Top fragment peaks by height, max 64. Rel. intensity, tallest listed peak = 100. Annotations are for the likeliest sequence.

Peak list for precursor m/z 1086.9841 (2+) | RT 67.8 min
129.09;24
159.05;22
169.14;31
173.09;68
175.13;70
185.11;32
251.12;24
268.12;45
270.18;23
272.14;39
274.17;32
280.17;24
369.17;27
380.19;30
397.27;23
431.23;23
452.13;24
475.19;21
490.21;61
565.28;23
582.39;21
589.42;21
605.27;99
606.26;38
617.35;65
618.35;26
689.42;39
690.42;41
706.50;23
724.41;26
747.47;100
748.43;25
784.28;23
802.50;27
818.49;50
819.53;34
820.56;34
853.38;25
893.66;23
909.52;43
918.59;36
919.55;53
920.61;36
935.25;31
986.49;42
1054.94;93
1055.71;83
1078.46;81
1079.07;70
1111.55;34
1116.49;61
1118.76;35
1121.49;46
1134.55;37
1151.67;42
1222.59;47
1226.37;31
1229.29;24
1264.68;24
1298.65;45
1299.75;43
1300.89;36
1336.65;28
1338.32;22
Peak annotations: y1+ at 175.13; y3+ at 431.23; y4+ at 617.35; y6+ at 909.52; y9+ at 1336.65; b4+ at 490.21; b5+ at 605.27; b6+ at 706.50; b10+ at 1264.68; Imm-W at 159.05; b5+ iso1 at 606.26; y4+ iso1 at 618.35
Match: SMRDDTMWQLYEWQQR, confident
PTMs: none; Formula: C94H137N27O29S2; Mass error: +0.9 ppm; Bonds covered: 8 of 15; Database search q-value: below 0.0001; Protein: Pleckstrin homology domain containing, family A member 5 (Plekha5, E9Q6H8); Protein's organism: Mus musculus; Order not fixed by the main ion series: S1-D4, W8-L10, Y11-E12

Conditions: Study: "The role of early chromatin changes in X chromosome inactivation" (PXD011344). Species sampled: Mus musculus. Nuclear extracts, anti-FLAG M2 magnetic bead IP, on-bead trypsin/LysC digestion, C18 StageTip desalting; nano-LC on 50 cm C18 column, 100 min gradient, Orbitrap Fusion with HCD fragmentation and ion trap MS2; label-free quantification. Experimental condition: strain: TX1072 female embryonic stem cell line or derived clone; material: embryonic stem cell nuclear extract; extract: anti-FLAG immunoprecipitation, on-bead digest. Proteolytic enzyme: trypsin. These are HCD spectra acquired on Orbitrap Fusion. The fragment scans are low resolution (about ±0.5 m/z).